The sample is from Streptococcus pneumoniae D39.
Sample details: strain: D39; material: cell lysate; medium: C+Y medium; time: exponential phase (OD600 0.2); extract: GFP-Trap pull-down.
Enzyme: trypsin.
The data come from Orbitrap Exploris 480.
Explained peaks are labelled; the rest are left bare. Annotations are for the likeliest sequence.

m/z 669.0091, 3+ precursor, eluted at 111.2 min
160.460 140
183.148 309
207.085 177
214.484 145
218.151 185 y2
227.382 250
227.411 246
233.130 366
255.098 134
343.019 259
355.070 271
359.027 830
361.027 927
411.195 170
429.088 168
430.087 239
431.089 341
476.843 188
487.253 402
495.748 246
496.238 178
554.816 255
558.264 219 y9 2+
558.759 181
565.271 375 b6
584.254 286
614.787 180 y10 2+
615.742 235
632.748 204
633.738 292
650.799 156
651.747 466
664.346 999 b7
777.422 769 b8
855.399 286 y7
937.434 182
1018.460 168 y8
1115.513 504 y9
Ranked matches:
  AGHEVAVILPYYDMVEAK (highly likely)
Molecular formula: C92H141N21O27S; Calculated mass: 2004.0026 Da; Mass error: +1.4 ppm; Matched intensity: 31%; Protein: Glycogen synthase (glgA, Q04KG5); Position in protein: 33-50; Taxon: Streptococcus pneumoniae; Observed mass: 2004.005 Da